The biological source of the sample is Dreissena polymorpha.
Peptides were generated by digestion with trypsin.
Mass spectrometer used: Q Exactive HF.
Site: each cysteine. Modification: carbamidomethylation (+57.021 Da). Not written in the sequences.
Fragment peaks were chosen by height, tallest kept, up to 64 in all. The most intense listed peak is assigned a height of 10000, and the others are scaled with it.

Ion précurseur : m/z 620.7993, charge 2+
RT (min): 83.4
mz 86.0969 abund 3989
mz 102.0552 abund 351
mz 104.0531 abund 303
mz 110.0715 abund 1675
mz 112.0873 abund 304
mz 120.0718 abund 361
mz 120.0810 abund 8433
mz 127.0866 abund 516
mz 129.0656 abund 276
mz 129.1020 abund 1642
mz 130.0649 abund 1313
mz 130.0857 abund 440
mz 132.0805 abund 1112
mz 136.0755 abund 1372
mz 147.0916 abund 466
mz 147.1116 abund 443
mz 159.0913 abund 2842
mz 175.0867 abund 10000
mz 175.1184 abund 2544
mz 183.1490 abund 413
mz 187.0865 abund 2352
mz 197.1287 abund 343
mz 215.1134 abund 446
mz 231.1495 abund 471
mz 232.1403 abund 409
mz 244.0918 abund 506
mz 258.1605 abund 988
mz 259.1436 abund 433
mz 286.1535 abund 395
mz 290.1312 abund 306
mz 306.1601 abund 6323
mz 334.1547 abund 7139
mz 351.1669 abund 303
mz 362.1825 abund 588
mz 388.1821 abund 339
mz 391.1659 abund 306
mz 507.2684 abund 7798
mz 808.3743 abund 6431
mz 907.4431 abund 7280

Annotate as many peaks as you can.
175.1184 → y1 +R
232.1403 → y2 +G
507.2684 → y5 +GAF
808.3743 → y7 +WD
907.4431 → y8 +V
334.1547 → b2 +FW
215.1134 → y2-NH3
362.1825 → y3-NH3
306.1601 → a2
129.0656 → int GA
244.0918 → int DGA
258.1605 → int WV-CO
286.1535 → int WV
112.0873 → imm(R-NH3)
120.0810 → imm(F)
159.0913 → imm(W)

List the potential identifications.
FWVWDGAFGR
Match confidence: firm, 98%

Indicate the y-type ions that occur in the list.
y1, y2, y5, y7 and y8.

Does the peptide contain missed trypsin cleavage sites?
No site was missed.

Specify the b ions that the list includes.
b2.